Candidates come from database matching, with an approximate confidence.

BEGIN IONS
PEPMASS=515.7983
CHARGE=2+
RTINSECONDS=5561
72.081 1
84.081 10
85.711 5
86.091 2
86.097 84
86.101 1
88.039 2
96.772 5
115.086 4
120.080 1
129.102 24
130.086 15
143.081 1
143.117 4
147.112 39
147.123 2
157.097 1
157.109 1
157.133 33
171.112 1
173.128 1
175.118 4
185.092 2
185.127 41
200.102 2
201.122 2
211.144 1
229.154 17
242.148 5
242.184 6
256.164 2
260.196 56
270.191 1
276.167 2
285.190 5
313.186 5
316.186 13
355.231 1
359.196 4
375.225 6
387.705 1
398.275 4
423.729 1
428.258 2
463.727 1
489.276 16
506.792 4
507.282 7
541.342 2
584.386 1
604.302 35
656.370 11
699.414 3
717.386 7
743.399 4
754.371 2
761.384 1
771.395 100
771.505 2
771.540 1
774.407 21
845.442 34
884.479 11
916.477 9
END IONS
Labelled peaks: {"147.112": "y1 +K", "260.196": "y2 +I", "375.225": "y3 +D", "270.191": "b2 +RL", "428.258": "b4 +GT", "541.342": "b5 +I", "656.370": "b6 +D", "771.395": "b7 +D", "884.479": "b8 +I", "129.102": "y1-18", "130.086": "y1-17", "242.184": "y2-18", "754.371": "b7-17", "743.399": "a7", "506.792": "parent-18^2", "507.282": "parent-17^2", "143.117": "int. LG-28", "171.112": "int. LG", "84.081": "imm(K-17)", "86.097": "imm(L/I)", "88.039": "imm(D)"}
Best candidate: RLGTIDDIK
Match confidence: very strong, 99%
PTMs: none | Formula: C44H79N13O15 | Mass error: +0.2 ppm | Bonds covered: 6 of 8 | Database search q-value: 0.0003
Another precursor seems to contribute: LAAGLDNVTR (2+, m/z 515.29): y1 175.118, b2 185.127, b3 256.164, y2 276.167, b4 313.186, y4 489.276, y5 604.302, y6 717.386, y7 774.407, y8 845.442, y9 916.477

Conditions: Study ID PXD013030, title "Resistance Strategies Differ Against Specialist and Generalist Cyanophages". Experimental condition: organism: Synechococcus; treatment: cyanophage infection. Protease: trypsin. Acquisition details: instrument Q Exactive, fragmentation HCD.